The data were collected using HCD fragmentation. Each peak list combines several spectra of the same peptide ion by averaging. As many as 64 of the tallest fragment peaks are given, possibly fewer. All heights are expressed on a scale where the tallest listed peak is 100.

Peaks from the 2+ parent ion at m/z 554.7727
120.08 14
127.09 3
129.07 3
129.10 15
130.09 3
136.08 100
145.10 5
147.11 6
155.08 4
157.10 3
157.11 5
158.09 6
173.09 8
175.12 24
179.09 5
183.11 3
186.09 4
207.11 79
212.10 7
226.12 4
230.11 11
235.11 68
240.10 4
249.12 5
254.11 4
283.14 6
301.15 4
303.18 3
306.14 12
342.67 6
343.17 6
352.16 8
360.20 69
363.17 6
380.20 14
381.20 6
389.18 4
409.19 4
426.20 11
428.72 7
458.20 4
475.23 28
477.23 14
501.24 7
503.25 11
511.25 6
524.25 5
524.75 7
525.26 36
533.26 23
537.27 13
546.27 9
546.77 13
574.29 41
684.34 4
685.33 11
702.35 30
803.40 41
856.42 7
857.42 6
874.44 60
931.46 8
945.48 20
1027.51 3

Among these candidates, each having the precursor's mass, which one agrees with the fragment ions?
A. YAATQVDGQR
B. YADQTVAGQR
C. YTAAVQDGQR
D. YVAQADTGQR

It's A: YAATQVDGQR. The b and y ions that match come to 11 for A, 7 for B, 6 for C and 5 for D.

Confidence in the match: very strong
Marked peaks:
- 175.12: y(1)
- 303.18: y(2)
- 360.20: y(3)
- 475.23: y(4)
- 574.29: y(5)
- 702.35: y(6)
- 803.40: y(7)
- 874.44: y(8)
- 945.48: y(9)
- 235.11: b(2)
- 306.14: b(3)
- 157.11: y(1)-H2O
- 158.09: y(1)-NH3
- 343.17: y(3)-NH3
- 458.20: y(4)-NH3
- 684.34: y(6)-H2O
- 685.33: y(6)-NH3
- 342.67: y(6)-H2O^2+
- 856.42: y(8)-H2O
- 857.42: y(8)-NH3
- 428.72: y(8)-H2O^2+
- 389.18: b(4)-H2O
- 207.11: a(2)
- 145.10: internal AT-CO
- 155.08: internal AT-H2O
- 173.09: internal AT
- 186.09: internal GQ
- 212.10: internal TQ-H2O
- 230.11: internal TQ
- 283.14: internal ATQ-H2O
- 301.15: internal ATQ
- 136.08: immonium Y